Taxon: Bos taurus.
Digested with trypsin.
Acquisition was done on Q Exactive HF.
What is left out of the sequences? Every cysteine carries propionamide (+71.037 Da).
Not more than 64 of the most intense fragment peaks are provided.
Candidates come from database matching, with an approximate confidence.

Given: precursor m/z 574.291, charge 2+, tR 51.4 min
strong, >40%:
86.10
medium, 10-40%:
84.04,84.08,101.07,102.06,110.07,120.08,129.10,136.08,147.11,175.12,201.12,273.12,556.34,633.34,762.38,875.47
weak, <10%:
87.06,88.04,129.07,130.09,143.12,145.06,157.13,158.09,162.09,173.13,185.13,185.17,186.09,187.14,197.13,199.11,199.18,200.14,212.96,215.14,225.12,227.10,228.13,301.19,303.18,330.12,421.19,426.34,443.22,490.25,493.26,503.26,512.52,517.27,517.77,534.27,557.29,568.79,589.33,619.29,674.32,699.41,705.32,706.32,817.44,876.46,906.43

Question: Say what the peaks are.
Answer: y1 at 175.12, y3 at 421.19, y4 at 534.27, y5 at 633.34, y6 at 762.38, y7 at 875.47, b2 at 145.06, b3 at 273.12, y1-NH3 at 158.09, y8-H2O^2 at 493.26, imm(E-H2O) at 84.04, imm(L/I) at 86.10, imm(D) at 88.04, imm(Q) at 101.07, imm(E) at 102.06

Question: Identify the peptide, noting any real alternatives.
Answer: SGQIEVIMDR
P(correct): 0.99
Could also be: none in contention

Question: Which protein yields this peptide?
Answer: Alpha-mannosidase (MAN2A1, F1N7T2), residues 948 to 957.

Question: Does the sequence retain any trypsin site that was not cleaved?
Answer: None.

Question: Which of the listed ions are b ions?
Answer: b2 and b3.

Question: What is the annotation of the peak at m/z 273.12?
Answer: Peak at m/z 273.12, assigned b3: the first 3 residues (SGQ), charge 1+.